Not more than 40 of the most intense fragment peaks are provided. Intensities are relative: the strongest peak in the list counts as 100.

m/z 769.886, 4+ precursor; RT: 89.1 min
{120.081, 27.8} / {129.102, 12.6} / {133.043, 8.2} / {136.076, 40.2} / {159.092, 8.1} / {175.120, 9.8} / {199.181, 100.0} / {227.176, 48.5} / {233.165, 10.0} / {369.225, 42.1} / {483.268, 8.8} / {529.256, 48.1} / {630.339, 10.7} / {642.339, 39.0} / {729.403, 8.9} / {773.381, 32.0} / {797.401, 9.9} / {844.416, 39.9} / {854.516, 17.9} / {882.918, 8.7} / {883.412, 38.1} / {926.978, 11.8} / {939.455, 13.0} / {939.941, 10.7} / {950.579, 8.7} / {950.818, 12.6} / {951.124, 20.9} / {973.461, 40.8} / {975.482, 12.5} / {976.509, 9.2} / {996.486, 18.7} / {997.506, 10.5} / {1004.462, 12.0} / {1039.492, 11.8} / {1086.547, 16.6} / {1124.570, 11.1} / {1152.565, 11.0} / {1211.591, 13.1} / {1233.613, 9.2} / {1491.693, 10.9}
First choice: LLYGTEVHTDTNKIEEFLEAMLC[Carbamidomethyl]PPR (prob. 90%)
Modified residues: carbamidomethylation on C23
Molecular formula: C136H214N34O43S2
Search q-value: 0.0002
From protein: Chloride intracellular channel protein 1 (Clic1, Q9Z1Q5)
Protein positions: 67-92
Neutral mass: 3075.515 Da
Cleavage: one end was not made by the enzyme
Order not fixed by the main ion series: Y3-I14
Marked peaks: imm(F) = 120.081, imm(C(cam)) = 133.043, imm(Y) = 136.076, y1+ = 175.120, a2+ = 199.181, b2+ = 227.176, y3+ = 369.225, y4+ = 529.256, y5+ = 642.339, y6+ = 773.381, y7+ = 844.416, y8+ = 973.461, y9+ = 1086.547, b20++ = 1152.565, y10+ = 1233.613, y12+ = 1491.693

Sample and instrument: The origin of the sample is Mus musculus. Recorded for this sample: material: primary myoblasts; genotype: floxed control (Tnf flox); time: 2 days differentiation; extract: cytoplasmic protein fraction. The proteins had been digested by trypsin. The peptide ions were fragmented by HCD; the mass spectrometer was Orbitrap Exploris 480.